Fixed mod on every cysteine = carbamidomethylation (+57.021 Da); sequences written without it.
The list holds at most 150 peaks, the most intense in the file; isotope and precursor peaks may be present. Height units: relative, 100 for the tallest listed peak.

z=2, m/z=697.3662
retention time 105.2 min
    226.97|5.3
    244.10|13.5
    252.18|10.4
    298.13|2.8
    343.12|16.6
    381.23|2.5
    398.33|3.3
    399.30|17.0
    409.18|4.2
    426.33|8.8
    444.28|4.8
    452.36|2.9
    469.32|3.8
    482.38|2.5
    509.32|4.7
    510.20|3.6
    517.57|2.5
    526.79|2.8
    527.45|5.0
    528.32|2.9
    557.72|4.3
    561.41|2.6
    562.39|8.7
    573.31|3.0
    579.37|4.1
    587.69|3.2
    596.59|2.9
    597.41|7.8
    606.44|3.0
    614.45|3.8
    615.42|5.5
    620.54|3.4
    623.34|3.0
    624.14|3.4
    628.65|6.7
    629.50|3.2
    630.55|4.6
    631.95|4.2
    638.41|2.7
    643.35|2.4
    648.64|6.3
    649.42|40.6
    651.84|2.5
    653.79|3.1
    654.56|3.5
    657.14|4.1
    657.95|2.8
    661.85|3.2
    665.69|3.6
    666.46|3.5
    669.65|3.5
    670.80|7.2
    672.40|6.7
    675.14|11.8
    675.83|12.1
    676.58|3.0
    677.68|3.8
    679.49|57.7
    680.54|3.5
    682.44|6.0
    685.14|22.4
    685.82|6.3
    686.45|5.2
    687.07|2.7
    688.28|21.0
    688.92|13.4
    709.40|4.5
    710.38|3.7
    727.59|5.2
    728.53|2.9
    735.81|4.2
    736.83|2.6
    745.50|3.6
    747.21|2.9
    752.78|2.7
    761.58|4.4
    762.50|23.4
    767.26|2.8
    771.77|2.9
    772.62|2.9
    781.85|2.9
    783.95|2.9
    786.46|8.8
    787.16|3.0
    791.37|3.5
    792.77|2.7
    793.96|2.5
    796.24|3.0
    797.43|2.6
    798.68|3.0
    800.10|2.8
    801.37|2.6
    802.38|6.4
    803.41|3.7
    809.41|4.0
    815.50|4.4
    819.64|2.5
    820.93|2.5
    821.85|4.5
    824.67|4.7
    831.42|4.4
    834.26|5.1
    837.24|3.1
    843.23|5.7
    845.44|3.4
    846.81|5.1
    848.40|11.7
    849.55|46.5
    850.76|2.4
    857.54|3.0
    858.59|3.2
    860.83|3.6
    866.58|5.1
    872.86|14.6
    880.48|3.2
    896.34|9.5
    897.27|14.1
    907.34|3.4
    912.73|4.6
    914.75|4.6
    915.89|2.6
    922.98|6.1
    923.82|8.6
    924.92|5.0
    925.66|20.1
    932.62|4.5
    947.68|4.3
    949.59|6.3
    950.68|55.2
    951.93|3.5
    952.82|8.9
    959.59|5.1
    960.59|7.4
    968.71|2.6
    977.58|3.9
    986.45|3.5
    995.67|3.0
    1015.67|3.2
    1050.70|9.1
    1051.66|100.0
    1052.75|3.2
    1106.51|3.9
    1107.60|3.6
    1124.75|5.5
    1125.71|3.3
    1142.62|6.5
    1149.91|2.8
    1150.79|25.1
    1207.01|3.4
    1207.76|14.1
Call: WGVTTSLSYFPK[+8.0142]
Match probability: 0.99
Mods: a heavy SILAC label on K12; Mass error: +0.7 ppm; Matched intensity: 39%; Backbone bonds with an ion: 10 of 11; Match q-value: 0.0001; Protein: ABC transporter ATP-binding protein (NWMN_1303, A0A0H3KCP0); Residues: 378-389; Organism: Staphylococcus aureus; Observed mass: 1392.718 Da; Residues the ladder does not order: P11-K12
Ion assignments: b2 244.10 | y2 252.18 | b3 343.12 | y3 399.30 | b4-H2O 426.33 | b4 444.28 | y4 562.39 | y5 649.42 | precursor-H2O++ 688.28 | y6 762.50 | y7 849.55 | y8-H2O 932.62 | y8 950.68 | b9-H2O 977.58 | y9 1051.66 | y9 13C 1052.75 | b10 1142.62 | y10 1150.79 | y11 1207.76

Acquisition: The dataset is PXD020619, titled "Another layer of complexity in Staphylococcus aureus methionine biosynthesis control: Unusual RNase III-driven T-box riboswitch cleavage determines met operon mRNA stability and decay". The sample was sourced from Staphylococcus aureus subsp. aureus str. Newman. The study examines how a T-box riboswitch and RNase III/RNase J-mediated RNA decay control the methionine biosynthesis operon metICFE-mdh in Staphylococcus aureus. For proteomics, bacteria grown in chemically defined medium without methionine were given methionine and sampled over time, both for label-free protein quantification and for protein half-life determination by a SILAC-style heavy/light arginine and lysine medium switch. The enzyme used for digestion was trypsin. For these spectra the fragmentation method was CID. MS2 resolution: low (0.5 m/z tolerance).